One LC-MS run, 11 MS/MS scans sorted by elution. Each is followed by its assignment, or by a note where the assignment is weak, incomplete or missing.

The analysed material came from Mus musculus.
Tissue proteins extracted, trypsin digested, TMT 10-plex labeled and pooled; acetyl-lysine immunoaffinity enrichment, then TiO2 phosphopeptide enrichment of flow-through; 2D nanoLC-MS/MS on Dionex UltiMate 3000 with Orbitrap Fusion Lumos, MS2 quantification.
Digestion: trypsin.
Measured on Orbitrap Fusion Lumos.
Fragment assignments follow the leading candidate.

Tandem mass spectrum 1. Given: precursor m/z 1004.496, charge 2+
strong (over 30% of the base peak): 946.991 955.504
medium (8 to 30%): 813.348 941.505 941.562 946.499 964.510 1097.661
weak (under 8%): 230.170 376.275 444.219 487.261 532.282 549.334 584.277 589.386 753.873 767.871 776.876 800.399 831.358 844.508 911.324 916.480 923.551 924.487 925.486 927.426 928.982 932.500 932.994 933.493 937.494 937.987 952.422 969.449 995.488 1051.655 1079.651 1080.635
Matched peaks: {"cleaved tag": 230.170, "y1": 376.275, "b4": 444.219, "y9^2": 549.334, "b6-H3PO4": 584.277, "y4": 589.386, "b16-H3PO4^2": 767.871, "b8-H3PO4": 813.348, "y7": 844.508, "b8": 911.324, "y8-H2O": 923.551, "y8": 941.562, "prec-H3PO4^2": 955.504, "b9-H3PO4": 969.449, "prec-H2O^2": 995.488, "y9-H2O": 1079.651, "y9-NH3": 1080.635, "y9": 1097.661}
Candidates, best first:
1. [Acetyl]-SGTRAS[Phospho]NDRPPGTGGVK[TMT6plex] | 0.80
2. [Acetyl]-S[Phospho]GTRASNDRPPGTGGVK[TMT6plex] | 0.05
Localization is not certain.

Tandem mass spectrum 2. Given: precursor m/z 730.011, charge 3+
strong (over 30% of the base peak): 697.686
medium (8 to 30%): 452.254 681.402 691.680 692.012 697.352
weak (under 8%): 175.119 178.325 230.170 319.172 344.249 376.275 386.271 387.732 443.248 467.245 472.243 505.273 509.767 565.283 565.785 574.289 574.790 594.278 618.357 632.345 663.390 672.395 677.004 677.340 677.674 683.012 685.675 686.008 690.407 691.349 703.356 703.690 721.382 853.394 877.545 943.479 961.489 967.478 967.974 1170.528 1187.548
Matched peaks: {"y1": 175.119, "cleaved tag": 230.170, "y3": 319.172, "b1": 386.271, "y7^2": 387.732, "y8-H2O^2": 443.248, "y8^2": 452.254, "b7-H3PO4^2": 472.243, "y5": 505.273, "y9^2": 509.767, "y10-H2O^2": 565.283, "y10-H2O^2 iso1": 565.785, "y10^2": 574.289, "y10^2 iso1": 574.790, "b9-H3PO4^2": 594.278, "y6": 618.357, "prec-H3PO4^3": 697.352, "b7-H3PO4": 943.479, "b9-H3PO4": 1187.548}
Candidates, best first:
1. [TMT6plex]-RNTS[Phospho]ASDEDERLSVGSR | 0.40
2. [TMT6plex]-RNTSAS[Phospho]DEDERLSVGSR | 0.35
3. [TMT6plex]-RNT[Phospho]SASDEDERLSVGSR | 0.25
Localization is not certain.

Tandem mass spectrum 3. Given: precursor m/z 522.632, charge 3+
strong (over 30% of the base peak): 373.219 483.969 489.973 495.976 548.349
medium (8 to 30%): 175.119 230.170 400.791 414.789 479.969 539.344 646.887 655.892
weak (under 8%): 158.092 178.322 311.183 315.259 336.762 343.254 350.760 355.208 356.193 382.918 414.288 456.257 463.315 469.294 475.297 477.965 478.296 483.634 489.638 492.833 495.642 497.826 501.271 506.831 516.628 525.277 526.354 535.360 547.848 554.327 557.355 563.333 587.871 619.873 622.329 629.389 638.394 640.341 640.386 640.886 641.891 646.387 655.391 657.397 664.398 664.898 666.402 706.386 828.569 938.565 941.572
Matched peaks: {"y1-NH3": 158.092, "y1": 175.119, "cleaved tag": 230.170, "a1": 315.259, "b1": 343.254, "b2^2": 350.760, "y3-H2O": 355.208, "y3-NH3": 356.193, "y3": 373.219, "b3^2": 414.789, "y4-H3PO4": 456.257, "b4^2": 463.315, "prec-H3PO4^3": 489.973, "b5-H2O^2": 497.826, "b5^2": 506.831, "prec-H2O^3": 516.628, "b6-H3PO4^2": 548.349, "y8-H3PO4^2": 563.333, "y6-H3PO4": 640.341, "b3": 828.569}
Candidates, best first:
1. [TMT6plex]-LK[TMT6plex]QPST[Phospho]PTR | 0.90
2. [TMT6plex]-LK[TMT6plex]QPS[Phospho]TPTR | 0.05
Localization is not certain.
Calculated mass: 1564.8744 Da

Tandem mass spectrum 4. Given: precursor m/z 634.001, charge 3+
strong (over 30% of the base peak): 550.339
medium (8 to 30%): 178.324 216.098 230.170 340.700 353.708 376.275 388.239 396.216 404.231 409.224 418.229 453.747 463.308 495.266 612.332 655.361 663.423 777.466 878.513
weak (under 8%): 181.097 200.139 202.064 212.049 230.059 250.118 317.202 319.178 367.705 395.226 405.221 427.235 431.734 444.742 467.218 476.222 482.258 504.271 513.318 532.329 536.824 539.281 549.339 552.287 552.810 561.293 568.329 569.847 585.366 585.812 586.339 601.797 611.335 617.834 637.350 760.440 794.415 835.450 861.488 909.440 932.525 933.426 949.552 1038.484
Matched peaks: {"int. TN": 216.098, "cleaved tag": 230.170, "b1": 317.202, "y1": 376.275, "b2": 388.239, "y2": 463.308, "y3-H2O": 532.329, "y3": 550.339, "b4-H2O": 568.329, "b4": 586.339, "b5-H3PO4": 655.361, "y4": 663.423, "y5-NH3": 760.440, "y5": 777.466, "y6-NH3": 861.488, "y6": 878.513, "y7-NH3": 932.525, "b7-H2O": 933.426, "y7": 949.552}
Candidates, best first:
1. [TMT6plex]-SAPTS[Phospho]PTATNISSK[TMT6plex] | 0.98
Calculated mass: 1898.9756 Da

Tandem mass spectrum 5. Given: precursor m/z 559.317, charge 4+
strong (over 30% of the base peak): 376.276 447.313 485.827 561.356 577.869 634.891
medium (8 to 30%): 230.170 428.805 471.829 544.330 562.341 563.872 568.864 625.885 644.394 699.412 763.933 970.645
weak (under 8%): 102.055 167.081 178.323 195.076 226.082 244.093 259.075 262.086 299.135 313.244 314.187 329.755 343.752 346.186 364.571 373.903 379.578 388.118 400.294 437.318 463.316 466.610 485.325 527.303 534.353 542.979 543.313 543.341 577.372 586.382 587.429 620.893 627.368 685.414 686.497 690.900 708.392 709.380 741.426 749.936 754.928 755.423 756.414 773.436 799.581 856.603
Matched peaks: {"E immonium": 102.055, "int. NE-H2O": 226.082, "cleaved tag": 230.170, "int. NE": 244.093, "int. M[Oxidation]N": 262.086, "int. NPS": 299.135, "b2^2": 343.752, "y4-NH3^2": 346.186, "y1": 376.276, "b3^2": 400.294, "b4^2": 428.805, "y2": 447.313, "b5^2": 485.827, "b6^2": 534.353, "prec-CH4SO^4": 543.313, "y3-H2O": 543.341, "y3-NH3": 544.330, "y3": 561.356, "b7-H2O^2": 568.864, "b7^2": 577.869, "b1": 587.429, "b8-H2O^2": 625.885, "b8^2": 634.891, "y4-CH4SO": 644.394, "b2": 686.497, "b9-NH3^2": 690.900, "b9^2": 699.412, "y4": 708.392, "b10-H2O^2": 754.928, "b10-NH3^2": 755.423, "b10^2": 763.933, "y5-CH4SO": 773.436, "b3": 799.581, "b4": 856.603, "b5": 970.645}
Candidates, best first:
1. [TMT6plex]-K[TMT6plex]VLGNPSNEEM[Oxidation]NAK[TMT6plex] | 0.99
Calculated mass: 2233.2345 Da | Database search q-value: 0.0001

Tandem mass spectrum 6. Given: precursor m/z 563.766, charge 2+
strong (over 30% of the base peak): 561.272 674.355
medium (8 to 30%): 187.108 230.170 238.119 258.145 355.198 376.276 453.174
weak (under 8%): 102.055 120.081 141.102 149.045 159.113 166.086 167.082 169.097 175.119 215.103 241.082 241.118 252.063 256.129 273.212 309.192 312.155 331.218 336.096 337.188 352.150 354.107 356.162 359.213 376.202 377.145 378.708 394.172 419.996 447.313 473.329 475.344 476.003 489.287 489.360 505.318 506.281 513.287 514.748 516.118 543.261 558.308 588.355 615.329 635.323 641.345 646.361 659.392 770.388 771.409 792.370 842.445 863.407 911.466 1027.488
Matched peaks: {"E immonium": 102.055, "int. PA-CO": 141.102, "int. PA": 169.097, "y2-H3PO4": 187.108, "cleaved tag": 230.170, "y3-H3PO4": 258.145, "a1": 331.218, "int. PAS[Phospho]": 336.096, "y4-H3PO4": 355.198, "b1": 359.213, "y4": 453.174, "b3-H2O": 543.261, "b3": 561.272, "a4": 646.361, "b4": 674.355, "b5": 771.409, "b6": 842.445, "b7-H3PO4": 911.466}
Candidates, best first:
1. [TMT6plex]-ESDIPAS[Phospho]V | 0.99
Calculated mass: 1125.5158 Da | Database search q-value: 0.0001

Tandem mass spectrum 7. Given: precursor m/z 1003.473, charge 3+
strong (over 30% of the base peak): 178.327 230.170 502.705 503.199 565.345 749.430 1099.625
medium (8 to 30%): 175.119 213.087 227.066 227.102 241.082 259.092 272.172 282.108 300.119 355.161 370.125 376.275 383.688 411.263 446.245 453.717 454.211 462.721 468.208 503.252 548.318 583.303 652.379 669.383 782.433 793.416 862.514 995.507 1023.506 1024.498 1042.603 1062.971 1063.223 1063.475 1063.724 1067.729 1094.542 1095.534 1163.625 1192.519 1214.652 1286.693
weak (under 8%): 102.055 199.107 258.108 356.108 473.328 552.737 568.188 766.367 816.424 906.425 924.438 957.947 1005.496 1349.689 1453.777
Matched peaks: {"E immonium": 102.055, "y1": 175.119, "int. PD": 213.087, "cleaved tag": 230.170, "int. AAD": 258.108, "y2": 272.172, "int. PDS-H2O": 282.108, "int. PDS": 300.119, "int. PAAD": 355.161, "b5-H3PO4^2": 383.688, "b2": 446.245, "b7-H3PO4^2": 462.721, "int. PDSPA": 468.208, "b7-H2O^2": 502.705, "b7-NH3^2": 503.199, "y5-NH3": 548.318, "b8-NH3^2": 552.737, "y5": 565.345, "b3": 583.303, "y6": 652.379, "y7": 749.430, "b5-H3PO4": 766.367, "y8": 862.514, "b7-H3PO4": 924.438, "b8-H3PO4": 1023.506, "y10-CH4SO": 1042.603, "b9-H3PO4": 1094.542, "y11-CH4SO": 1099.625, "y11": 1163.625, "b9": 1192.519, "y12-CH4SO": 1214.652, "y13": 1349.689, "y15-CH4SO": 1453.777}
Candidates, best first:
1. [TMT6plex]-SEHS[Phospho]NGTVAPDSPAADGPM[Oxidation]LPSPPVPR | 0.95
Calculated mass: 3007.3950 Da | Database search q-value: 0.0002

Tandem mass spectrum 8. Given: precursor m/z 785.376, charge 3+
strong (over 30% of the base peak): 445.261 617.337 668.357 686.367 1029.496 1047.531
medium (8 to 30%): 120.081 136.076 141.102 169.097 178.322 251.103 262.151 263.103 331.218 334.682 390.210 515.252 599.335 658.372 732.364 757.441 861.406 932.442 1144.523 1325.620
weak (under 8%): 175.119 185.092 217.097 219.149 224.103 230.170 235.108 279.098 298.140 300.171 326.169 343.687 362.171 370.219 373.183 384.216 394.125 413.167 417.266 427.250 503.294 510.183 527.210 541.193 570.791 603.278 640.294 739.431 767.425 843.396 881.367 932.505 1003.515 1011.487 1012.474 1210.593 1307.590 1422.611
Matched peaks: {"F immonium": 120.081, "Y immonium": 136.076, "int. PA-CO": 141.102, "int. PA": 169.097, "y1": 175.119, "cleaved tag": 230.170, "int. FD-CO": 235.108, "int. DY-CO": 251.103, "y2": 262.151, "int. FD": 263.103, "int. DY": 279.098, "int. PAE": 298.140, "b1": 331.218, "int. VFD": 362.171, "y3-NH3": 373.183, "y3": 390.210, "int. DYD": 394.125, "int. DPAE": 413.167, "a2": 417.266, "b2-H2O": 427.250, "b2": 445.261, "y4": 503.294, "y9^2": 515.252, "int. PAEDN": 527.210, "int. FDYD": 541.193, "b4": 599.335, "int. PGSVFD": 603.278, "y5": 617.337, "int. PAEDNI": 640.294, "a5": 658.372, "b5-H2O": 668.357, "b5": 686.367, "y6": 732.364, "b6-H2O": 767.425, "y7-H2O": 843.396, "y7": 861.406, "y8": 932.442, "b7": 932.505, "y9-H2O": 1011.487, "y9-NH3": 1012.474, "y9": 1029.496, "b8": 1047.531, "y10": 1144.523, "b9": 1210.593, "y11": 1307.590, "b10": 1325.620, "y12": 1422.611}
Candidates, best first:
1. [TMT6plex]-TNPGSVFDYDPAEDNIQSR | 0.99
Calculated mass: 2353.1025 Da | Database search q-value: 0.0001

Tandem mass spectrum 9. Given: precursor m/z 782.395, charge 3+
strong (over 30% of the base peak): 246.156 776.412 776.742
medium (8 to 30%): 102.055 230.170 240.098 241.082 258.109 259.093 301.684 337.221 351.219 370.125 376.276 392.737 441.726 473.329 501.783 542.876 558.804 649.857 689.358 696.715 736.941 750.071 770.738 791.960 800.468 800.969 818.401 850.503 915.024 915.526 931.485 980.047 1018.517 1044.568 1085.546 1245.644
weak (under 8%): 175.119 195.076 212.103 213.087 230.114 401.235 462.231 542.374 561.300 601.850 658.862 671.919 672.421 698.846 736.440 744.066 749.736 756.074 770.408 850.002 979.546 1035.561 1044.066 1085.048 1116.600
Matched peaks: {"E immonium": 102.055, "y1": 175.119, "cleaved tag": 230.170, "int. AEG-H2O": 240.098, "y2": 246.156, "int. AEG": 258.109, "b3-H3PO4^2": 301.684, "b4-H3PO4^2": 351.219, "b5-H2O^2": 441.726, "y4": 462.231, "b7-H3PO4^2": 501.783, "b9-H3PO4^2": 558.804, "y5": 561.300, "b11-H3PO4^2": 658.862, "y6": 689.358, "b11-H2O^2": 698.846, "prec-H3PO4^3": 749.736, "prec-H3PO4^3 iso1": 750.071, "y7": 818.401, "y8": 931.485, "y9": 1018.517, "b9-H3PO4": 1116.600, "y12": 1245.644}
Candidates, best first:
1. [TMT6plex]-RFS[Phospho]VTAEGGLSLEQVTDAR | 0.98
Calculated mass: 2344.1627 Da | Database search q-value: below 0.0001

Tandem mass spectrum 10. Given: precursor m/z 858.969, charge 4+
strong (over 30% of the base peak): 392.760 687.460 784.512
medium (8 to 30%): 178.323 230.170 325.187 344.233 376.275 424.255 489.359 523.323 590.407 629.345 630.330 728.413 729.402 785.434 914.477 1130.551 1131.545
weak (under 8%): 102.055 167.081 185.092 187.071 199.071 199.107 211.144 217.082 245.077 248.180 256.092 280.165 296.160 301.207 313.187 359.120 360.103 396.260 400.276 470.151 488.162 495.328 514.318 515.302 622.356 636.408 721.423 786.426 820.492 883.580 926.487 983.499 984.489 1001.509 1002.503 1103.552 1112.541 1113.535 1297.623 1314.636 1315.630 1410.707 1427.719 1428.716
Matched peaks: {"E immonium": 102.055, "int. PS-H2O": 167.081, "int. PS": 185.092, "int. GE": 187.071, "int. ES-H2O": 199.071, "int. PT": 199.107, "int. LP": 211.144, "int. ES": 217.082, "cleaved tag": 230.170, "int. DE": 245.077, "int. PPT": 296.160, "b1": 301.207, "int. NVV": 313.187, "int. PLN": 325.187, "y4^2": 344.233, "int. QDD": 359.120, "int. DDE": 360.103, "y1": 376.275, "y5^2": 392.760, "b2": 400.276, "int. PLNV": 424.255, "int. QDDE": 488.162, "y2": 489.359, "b3": 514.318, "int. PLNVV": 523.323, "y3": 590.407, "int. PSLPLN": 622.356, "b4": 629.345, "int. PLNVVI": 636.408, "y4": 687.460, "b5": 728.413, "y5": 784.512, "b6": 785.434, "y6": 883.580, "b7": 914.477, "b8-H2O": 983.499, "b8-NH3": 984.489, "b8": 1001.509, "b9-H2O": 1112.541, "b9-NH3": 1113.535, "b9": 1130.551, "b9 iso1": 1131.545, "b11": 1314.636, "b11 iso1": 1315.630, "b12": 1427.719, "b12 iso1": 1428.716}
Candidates, best first:
1. [TMT6plex]-AVNDVGESEPSLPLNVVIQDDEVPPTIK[TMT6plex] | 0.99
Calculated mass: 3431.8441 Da | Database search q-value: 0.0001

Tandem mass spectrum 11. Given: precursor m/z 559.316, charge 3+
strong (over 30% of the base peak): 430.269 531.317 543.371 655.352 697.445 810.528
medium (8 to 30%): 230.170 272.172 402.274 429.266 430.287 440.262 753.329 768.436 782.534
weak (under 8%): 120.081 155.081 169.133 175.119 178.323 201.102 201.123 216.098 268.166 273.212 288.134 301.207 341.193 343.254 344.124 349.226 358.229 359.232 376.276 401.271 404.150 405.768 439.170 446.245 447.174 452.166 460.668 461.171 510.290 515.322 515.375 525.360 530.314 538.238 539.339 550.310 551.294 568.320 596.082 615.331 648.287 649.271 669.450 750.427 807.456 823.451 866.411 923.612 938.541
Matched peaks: {"int. PG": 155.081, "y1": 175.119, "int. SL": 201.123, "int. SQ": 216.098, "cleaved tag": 230.170, "int. LPG": 268.166, "y2": 272.172, "y3-H3PO4": 341.193, "b1": 343.254, "b2": 430.287, "y3": 439.170, "y4-H3PO4": 440.262, "a3": 515.375, "b3-H2O": 525.360, "y4": 538.238, "b3": 543.371, "y5-H3PO4": 568.320, "y5-H2O": 648.287, "y5-NH3": 649.271, "y6-H3PO4": 655.352, "a5": 669.450, "b5": 697.445, "y6": 753.329, "y7-H3PO4": 768.436, "a6": 782.534, "b6": 810.528, "y7": 866.411, "b7": 923.612, "y9-H3PO4": 938.541}
Candidates, best first:
1. [TMT6plex]-LSLPGLLSQVS[Phospho]PR | 0.99
Calculated mass: 1674.9273 Da | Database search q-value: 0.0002